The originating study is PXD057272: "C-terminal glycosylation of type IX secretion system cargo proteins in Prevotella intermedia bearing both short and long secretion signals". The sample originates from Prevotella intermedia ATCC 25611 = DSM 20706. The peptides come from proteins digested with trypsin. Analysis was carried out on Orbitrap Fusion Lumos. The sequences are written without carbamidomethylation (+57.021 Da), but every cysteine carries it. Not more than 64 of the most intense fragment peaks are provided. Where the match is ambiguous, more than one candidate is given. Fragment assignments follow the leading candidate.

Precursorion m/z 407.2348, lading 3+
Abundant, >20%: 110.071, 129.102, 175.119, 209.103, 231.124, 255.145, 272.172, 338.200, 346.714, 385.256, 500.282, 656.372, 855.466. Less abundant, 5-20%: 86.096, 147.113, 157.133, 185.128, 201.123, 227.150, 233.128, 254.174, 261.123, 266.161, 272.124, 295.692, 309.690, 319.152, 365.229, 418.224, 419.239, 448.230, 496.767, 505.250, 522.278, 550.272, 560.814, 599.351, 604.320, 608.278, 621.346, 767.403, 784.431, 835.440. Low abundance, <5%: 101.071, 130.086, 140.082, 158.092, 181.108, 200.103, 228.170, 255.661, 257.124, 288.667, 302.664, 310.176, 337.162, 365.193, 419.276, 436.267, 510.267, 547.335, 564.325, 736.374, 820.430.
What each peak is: y1 = 175.119 | y2 = 272.172 | y3 = 385.256 | y4 = 500.282 | y5 = 599.351 | y6 = 656.372 | y7 = 784.431 | y8 = 855.466 | y9²⁺ = 496.767 | y10²⁺ = 560.814 | b2 = 228.170 | b3 = 365.229 | b4 = 436.267 | b5 = 564.325 | b6 = 621.346 | b8 = 835.440 | b8²⁺ = 418.224 | y1-NH3 = 158.092 | y2-NH3 = 255.145 | y7-NH3 = 767.403 | b4-NH3 = 419.239 | b6-NH3 = 604.320 | b6-NH3²⁺ = 302.664 | int. HA-CO = 181.108 | int. AQ = 200.103 | int. HA = 209.103 | int. AQG = 257.124 | int. KH = 266.161 | int. GVD = 272.124 | int. HAQ = 337.162 | Imm-L/I = 86.096 | Imm-Q = 101.071 | Imm-H = 110.071
Possible identities:
  VKHAQGVDIPR: 99%
Mods: none | Calculated mass: 1218.6833 Da | Mass error: -0.6 ppm | Bonds covered: 10 of 10 | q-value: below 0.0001 | Stretches of unproven order: none